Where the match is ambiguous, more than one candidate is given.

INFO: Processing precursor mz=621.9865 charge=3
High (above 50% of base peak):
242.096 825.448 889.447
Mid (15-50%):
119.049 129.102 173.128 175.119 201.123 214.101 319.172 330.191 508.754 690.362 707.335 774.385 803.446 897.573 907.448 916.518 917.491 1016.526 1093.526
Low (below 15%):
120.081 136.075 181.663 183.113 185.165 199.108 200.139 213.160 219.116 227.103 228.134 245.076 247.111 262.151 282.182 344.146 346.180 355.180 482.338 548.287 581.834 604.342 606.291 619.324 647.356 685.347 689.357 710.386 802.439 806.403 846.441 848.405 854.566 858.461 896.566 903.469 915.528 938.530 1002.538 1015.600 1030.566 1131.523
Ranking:
#1 TVVLDDKWTVTTADGSR (confidence 99%)
Modified residues: none
Chemical formula: C80H130N22O29
Monoisotopic mass: 1862.9374 Da
Share of listed intensity explained: 18%
Bond coverage: 8 of 16
Taxon: Mycobacterium tuberculosis
Neutral mass: 1862.938 Da
Order taken from the database: T1-V2, V3-K7, T11-D14
Fragment assignments: 173.128 is a2; 201.123 is b2; 707.335 is y7; 319.172 is y3; 907.448 is y9; 175.119 is y1; 1093.526 is y10; 262.151 is y2; 183.113 is b2-18; 806.403 is y8; 282.182 is b3-18
Likely also present: VDEVEYDPAYHELMR (3+, m/z 622.62): 344.146 is b3; 548.287 is y4; 685.347 is y5; 848.405 is y6; 1131.523 is y9

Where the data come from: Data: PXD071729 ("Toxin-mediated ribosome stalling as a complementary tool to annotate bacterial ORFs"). Sample origin: Mycobacterium tuberculosis H37Rv. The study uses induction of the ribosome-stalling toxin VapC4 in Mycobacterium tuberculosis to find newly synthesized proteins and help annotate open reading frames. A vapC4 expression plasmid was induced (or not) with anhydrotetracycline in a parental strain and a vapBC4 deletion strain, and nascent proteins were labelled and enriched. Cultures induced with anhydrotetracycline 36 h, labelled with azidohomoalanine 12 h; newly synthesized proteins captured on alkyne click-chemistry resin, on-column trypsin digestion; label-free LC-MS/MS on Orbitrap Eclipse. Digestion protease: trypsin. Measurements were performed with Orbitrap Eclipse as the instrument.